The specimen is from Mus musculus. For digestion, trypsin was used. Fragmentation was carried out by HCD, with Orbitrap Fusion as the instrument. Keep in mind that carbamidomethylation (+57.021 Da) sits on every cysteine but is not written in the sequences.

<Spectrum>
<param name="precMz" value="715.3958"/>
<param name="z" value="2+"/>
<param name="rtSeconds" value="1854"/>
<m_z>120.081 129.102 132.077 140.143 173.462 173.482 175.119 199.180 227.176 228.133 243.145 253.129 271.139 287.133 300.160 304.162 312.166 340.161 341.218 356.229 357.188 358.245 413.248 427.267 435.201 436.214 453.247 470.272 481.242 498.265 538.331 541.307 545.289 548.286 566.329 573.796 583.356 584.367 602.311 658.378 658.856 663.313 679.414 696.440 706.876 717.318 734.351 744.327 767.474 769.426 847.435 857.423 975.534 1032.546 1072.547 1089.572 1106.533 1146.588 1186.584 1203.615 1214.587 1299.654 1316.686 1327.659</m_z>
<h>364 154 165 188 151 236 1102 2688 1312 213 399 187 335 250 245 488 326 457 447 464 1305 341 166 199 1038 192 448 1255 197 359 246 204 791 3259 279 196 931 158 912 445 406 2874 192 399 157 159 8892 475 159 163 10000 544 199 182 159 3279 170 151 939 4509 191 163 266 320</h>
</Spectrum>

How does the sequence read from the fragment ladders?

The precursor appears at m/z 715.3958 with charge 2+; its neutral mass is 1428.777 Da.

In the y series, reading runs from the C-terminus and begins at water plus a proton (19.018):
y1 175.119: +156.101 = R
y2 304.162: +129.043 = E
y3 435.201: +131.039 = M
y4 548.286: +113.085 = L/I
y5 663.313: +115.027 = D
y6 734.351: +71.038 = A
y7 847.435: +113.084 = L/I
y(n) 1089.572: +242.137 = a mass that would fit E + L/I, or K + N
y(n) 1203.615: +114.043 = N
From the final y ion to the full peptide (MH+): 226.17 = possibly L/I + L/I

Start at 1.007 (a proton) and follow the b series from the N-terminus:
b2 227.176: +226.169 = possibly L/I + L/I
b3 341.218: +114.042 = N
b(n) 583.356: +242.138 = a mass that would fit E + L/I, or K + N
b(n) 696.440: +113.084 = L/I
b(n) 767.474: +71.034 = A

These steps get as far as <226.169>N<242.138>LADLMER, leaving the gaps open. Any L could be I.

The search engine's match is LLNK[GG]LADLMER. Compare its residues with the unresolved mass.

LL weighs 226.168, for the gap of 226.169.
K[GG] weighs 242.138, for the gap of 242.138.
Its calculated mass is 1428.776 Da, and the precursor gives 1428.777.

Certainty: high
Peaks accounted for:
175.119  y1
199.180  a2
227.176  b2
228.133  internal LN
287.133  y2-NH3
304.162  y2
341.218  b3
356.229  internal K[GG]L
357.188  internal NK[GG]
427.267  internal K[GG]LA
435.201  y3
470.272  internal LNK[GG]
541.307  internal NK[GG]LA
545.289  y8^2+
548.286  y4
566.329  b4-NH3
583.356  b4
602.311  y9^2+
658.856  y10^2+
663.313  y5
679.414  b5-NH3
696.440  b5
706.876  precursor-NH3^2+
717.318  y6-NH3
734.351  y6
767.474  b6
847.435  y7
1072.547  y8-NH3
1089.572  y8
1186.584  y9-NH3
1203.615  y9